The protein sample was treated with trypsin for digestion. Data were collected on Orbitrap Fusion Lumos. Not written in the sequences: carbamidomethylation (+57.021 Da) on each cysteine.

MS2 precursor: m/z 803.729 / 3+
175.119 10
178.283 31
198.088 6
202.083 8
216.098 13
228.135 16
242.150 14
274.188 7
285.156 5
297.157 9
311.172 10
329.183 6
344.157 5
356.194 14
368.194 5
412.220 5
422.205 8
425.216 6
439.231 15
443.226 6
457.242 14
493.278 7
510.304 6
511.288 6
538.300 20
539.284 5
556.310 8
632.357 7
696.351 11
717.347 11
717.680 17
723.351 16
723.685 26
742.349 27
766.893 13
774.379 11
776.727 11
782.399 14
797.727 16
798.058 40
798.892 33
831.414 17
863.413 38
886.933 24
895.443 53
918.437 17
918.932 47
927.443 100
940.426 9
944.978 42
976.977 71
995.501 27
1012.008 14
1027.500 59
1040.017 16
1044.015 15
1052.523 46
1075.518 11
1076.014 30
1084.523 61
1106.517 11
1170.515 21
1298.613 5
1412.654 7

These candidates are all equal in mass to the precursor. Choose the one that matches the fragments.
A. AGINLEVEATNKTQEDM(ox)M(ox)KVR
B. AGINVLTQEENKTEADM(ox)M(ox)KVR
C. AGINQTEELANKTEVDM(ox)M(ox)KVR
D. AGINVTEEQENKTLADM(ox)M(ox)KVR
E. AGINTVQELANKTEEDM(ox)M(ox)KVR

Answer: E

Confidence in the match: 0.99
Interpreted peaks: {"y(1)": 175.119, "internal NT-H2O": 198.088, "internal NT": 216.098, "internal IN": 228.135, "b(3)": 242.150, "y(2)": 274.188, "internal GIN": 285.156, "internal INT-H2O": 311.172, "internal INT": 329.183, "b(4)": 356.194, "b(5)-H2O": 439.231, "internal NTVQ": 443.226, "b(5)": 457.242, "b(6)-H2O": 538.300, "b(6)-NH3": 539.284, "b(6)": 556.310, "y(5)-CH4SO": 632.357, "y(5)": 696.351, "y(18)+++": 723.351, "y(18)+++ isotope": 723.685, "y(12)++": 742.349, "y(13)-CH4SO++": 766.893, "parent-CH4SO+++": 782.399, "parent-H2O+++": 797.727, "parent-NH3+++": 798.058, "y(13)++": 798.892, "y(14)-CH4SO++": 831.414, "y(14)++": 863.413, "y(15)-CH4SO++": 895.443, "y(15)-H2O++": 918.437, "y(15)-NH3++": 918.932, "y(15)++": 927.443, "y(7)": 940.426, "y(16)-CH4SO++": 944.978, "y(16)++": 976.977, "y(17)-CH4SO++": 995.501, "y(17)++": 1027.500, "y(18)-CH4SO++": 1052.523, "y(18)-H2O++": 1075.518, "y(18)-NH3++": 1076.014, "y(18)++": 1084.523, "y(9)-CH4SO": 1106.517, "y(9)": 1170.515, "y(10)": 1298.613, "y(11)": 1412.654}